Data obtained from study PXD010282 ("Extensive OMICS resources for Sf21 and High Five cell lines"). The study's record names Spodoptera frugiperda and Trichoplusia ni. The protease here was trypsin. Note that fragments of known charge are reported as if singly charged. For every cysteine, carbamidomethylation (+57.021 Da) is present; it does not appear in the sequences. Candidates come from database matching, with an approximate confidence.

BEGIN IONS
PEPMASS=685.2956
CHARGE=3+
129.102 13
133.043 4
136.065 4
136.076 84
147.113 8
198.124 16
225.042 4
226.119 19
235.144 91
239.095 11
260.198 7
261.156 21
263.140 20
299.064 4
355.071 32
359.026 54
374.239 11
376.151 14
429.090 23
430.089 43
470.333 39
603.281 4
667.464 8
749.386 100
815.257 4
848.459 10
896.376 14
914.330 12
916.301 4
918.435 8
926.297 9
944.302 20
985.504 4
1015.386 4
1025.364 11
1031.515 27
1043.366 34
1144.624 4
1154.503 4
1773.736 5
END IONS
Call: YVECCNDQHVPYDINK 0.90
Modifications: only the fixed ones | Monoisotopic mass: 2052.8670 Da | Mass error: -1.0 ppm | Bonds covered: 7 of 15 | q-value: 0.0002 | From protein: Torsin-1A (LOC113492519, A0A7E5VBX3) | Taxon: Trichoplusia ni | Measured neutral mass: 2052.865 Da | Order not shown by the fragments: Y1-V2, E3-Q8, P11-D13
Peak identities: y1 147.11 | y2 261.16 | y3 374.24 | y6 749.39 | y7 848.46 | y8 985.50 | y14^2 896.38 | b2 263.14 | y1-H2O 129.10 | y14-H2O 1773.74 | a2 235.14 | internal-PYD 376.15 | internal-PYDIN 603.28 | imm. C(cam) 133.04 | imm. Y 136.08